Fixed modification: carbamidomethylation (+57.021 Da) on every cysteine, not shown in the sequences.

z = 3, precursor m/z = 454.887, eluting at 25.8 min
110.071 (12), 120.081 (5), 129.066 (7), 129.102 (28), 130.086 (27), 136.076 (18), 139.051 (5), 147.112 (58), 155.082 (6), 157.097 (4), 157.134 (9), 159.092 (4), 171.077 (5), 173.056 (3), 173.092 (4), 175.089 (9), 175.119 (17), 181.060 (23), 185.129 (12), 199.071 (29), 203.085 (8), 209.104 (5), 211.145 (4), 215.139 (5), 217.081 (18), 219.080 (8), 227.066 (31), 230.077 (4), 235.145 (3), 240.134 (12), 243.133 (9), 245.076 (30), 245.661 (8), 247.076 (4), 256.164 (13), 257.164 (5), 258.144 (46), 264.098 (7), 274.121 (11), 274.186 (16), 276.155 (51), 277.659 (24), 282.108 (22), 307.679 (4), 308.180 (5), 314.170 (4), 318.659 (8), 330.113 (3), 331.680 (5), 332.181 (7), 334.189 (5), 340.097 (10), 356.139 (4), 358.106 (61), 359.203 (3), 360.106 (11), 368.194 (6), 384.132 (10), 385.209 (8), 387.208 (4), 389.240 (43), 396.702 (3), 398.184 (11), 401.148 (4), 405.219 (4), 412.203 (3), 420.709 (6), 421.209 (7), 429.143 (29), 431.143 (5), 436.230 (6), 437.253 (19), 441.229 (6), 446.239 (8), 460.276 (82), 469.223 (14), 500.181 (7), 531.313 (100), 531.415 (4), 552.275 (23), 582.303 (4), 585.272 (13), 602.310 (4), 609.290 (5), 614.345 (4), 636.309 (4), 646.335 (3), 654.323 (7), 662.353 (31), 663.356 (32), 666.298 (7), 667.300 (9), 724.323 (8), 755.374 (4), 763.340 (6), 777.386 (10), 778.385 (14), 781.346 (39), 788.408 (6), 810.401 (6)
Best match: LM(ox)HAIGGDDYVR
Confidence: 0.90
Lower-ranked matches: n/a
Modified residues: oxidation on M2
Chemical formula: C58H91N17O19S
Share of listed intensity explained: 16%
Bonds covered: 9 of 11
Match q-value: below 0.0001
Source protein: Prenylcysteine oxidase 1 (Pcyox1, Q9CQF9)
Organism: Mus musculus
Measured neutral mass: 1361.639 Da
Order taken from the database: L1-H3
What each peak is: 110.071 [immonium H]; 136.076 [immonium Y]; 175.119 [y1]; 257.164 [y2-NH3]; 274.186 [y2]; 334.189 [b3-CH4SO]; 398.184 [b3]; 405.219 [b4-CH4SO]; 437.253 [y3]; 441.229 [a4]; 469.223 [b4]; 552.275 [y4]; 582.303 [b5]; 667.300 [y5]; 724.323 [y6]; 763.340 [y7-H2O]; 781.346 [y7]
Apparently also in the isolation window: EDMAALEK, charge 2, m/z 453.71; its peaks: 147.112 [y1]; 245.076 [b2]; 276.155 [y2]; 389.240 [y3]; 460.276 [y4]; 531.313 [y5]; 662.353 [y6]

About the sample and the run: Species listed for the study: Homo sapiens and Mus musculus. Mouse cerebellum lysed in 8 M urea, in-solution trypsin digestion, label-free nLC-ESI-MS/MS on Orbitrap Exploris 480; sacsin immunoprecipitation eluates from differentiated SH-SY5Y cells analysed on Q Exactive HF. Sample details: strain: C57BL/6; material: cerebellum; genotype: Sacs knockout; extract: whole tissue lysate (8 M urea); method: Orbitrap Exploris 480. Protease for the digest: trypsin. MS/MS fragmentation: HCD.